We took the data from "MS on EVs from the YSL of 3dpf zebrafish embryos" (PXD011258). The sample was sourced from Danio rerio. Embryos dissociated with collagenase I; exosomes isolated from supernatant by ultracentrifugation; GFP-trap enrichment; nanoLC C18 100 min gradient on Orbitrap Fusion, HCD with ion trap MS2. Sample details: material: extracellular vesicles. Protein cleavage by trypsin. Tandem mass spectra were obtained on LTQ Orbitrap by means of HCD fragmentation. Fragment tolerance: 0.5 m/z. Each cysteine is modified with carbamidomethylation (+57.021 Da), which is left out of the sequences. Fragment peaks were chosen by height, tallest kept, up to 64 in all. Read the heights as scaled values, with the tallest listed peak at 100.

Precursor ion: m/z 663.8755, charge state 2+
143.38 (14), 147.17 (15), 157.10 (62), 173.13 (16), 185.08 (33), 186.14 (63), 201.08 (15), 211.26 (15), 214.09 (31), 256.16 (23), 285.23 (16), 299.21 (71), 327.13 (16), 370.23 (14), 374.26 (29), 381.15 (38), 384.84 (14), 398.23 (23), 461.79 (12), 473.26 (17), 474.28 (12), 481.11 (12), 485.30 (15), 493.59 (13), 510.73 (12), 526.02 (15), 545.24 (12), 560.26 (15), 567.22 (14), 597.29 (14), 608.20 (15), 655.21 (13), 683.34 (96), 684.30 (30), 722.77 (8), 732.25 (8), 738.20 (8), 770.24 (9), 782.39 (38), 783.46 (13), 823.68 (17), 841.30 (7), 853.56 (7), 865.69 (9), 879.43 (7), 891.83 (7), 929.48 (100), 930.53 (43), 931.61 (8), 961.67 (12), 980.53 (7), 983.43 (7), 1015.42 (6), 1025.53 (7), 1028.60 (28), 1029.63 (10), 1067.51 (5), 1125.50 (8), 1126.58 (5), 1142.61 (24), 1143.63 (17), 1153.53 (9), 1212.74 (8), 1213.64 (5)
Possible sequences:
- AINVFVPIYYK (near certain)
Modifications: none; Formula: C67H99N13O15; Calculated mass: 1325.7384 Da; Mass error: -1.4 ppm; Share of listed intensity explained: 54%; Backbone bonds with an ion: 7 of 10; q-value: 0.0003; Precursor neutral mass: 1325.736 Da; Order taken from the database: A1-I2, P7-I8
Peak labels:
  929.48 y7
  683.34 y5
  299.21 b3
  157.10 a2
  930.53 y7 iso1
  782.39 y6
  381.15 b4-NH3
  185.08 b2
  684.30 y5 iso1
  1028.60 y8
  1142.61 y9
  398.23 b4
  473.26 y3
  1143.63 y9 iso1
  147.17 y1
  370.23 a4
  783.46 y6 iso1
  545.24 b5
  1029.63 y8 iso1